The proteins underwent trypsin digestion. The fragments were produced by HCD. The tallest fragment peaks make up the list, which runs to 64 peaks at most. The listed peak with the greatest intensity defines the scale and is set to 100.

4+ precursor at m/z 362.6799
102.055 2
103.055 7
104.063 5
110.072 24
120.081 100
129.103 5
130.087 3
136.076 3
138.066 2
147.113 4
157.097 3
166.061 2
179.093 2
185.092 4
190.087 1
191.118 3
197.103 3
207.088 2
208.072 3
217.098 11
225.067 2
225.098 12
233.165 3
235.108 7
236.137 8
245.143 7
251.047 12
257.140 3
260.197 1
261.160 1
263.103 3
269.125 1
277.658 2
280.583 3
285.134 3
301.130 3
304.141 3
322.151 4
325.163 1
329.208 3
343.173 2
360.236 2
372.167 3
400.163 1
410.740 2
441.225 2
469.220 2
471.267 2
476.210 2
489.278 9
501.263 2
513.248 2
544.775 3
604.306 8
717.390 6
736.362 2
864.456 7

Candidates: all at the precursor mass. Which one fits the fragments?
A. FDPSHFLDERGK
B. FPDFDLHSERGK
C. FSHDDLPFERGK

Choice A, FDPSHFLDERGK. Count of matched b and y ions: 10 for A, 5 for B and 6 for C.

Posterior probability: 99%
Ion assignments:
147.113 y1
360.236 y3
489.278 y4
245.143 y4^2
604.306 y5
717.390 y6
864.456 y7
501.263 y8^2
544.775 y9^2
263.103 b2
129.103 y1-18
130.087 y1-17
471.267 y4-18
236.137 y4-18^2
235.108 a2
157.097 internal PS-28
185.092 internal PS
197.103 internal SH-28
207.088 internal SH-18
225.098 internal SH
233.165 internal FL-28
257.140 internal HF-28
261.160 internal FL
285.134 internal HF
304.141 internal PSH-18
322.151 internal PSH
325.163 internal ERG-18
343.173 internal ERG
372.167 internal SHF
469.220 internal PSHF
513.248 internal HFLD
102.055 imm. E
110.072 imm. H
120.081 imm. F